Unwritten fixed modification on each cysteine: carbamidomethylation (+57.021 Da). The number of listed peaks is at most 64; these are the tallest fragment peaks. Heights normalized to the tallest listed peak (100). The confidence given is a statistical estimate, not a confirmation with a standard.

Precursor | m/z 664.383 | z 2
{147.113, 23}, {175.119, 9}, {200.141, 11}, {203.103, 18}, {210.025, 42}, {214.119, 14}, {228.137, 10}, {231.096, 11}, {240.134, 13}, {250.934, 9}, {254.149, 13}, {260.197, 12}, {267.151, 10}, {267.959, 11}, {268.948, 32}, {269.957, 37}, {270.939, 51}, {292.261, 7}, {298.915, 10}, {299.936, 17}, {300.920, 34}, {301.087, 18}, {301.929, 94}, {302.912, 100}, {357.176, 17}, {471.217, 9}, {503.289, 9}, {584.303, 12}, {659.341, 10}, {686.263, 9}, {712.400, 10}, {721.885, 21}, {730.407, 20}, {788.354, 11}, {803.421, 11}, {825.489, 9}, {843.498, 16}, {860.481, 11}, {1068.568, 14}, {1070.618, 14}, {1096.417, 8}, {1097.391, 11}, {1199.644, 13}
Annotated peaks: {"y1 +K": 147.113, "y2 +I": 260.197, "y4 +NE": 503.289, "y6 +NI": 730.407, "y7 +I": 843.498, "y9 +NI": 1070.618, "y10 +E": 1199.644, "b6": 712.400, "b7 +I": 825.489, "b9 +NE": 1068.568, "b2-H2O": 240.134}
Peptide call: KENIININEIK (very high, 99%)
Chemical formula: C58H102N16O19
Monoisotopic mass: 1326.7507 Da
Intensity explained: 18%
Backbone bonds with an ion: 8 of 10
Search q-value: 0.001
Precursor neutral mass: 1326.751 Da
Cleavage: one end was not made by the enzyme

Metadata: Sample conditions: organism: Plasmodium falciparum. The proteins underwent trypsin digestion. Fragmentation used: HCD.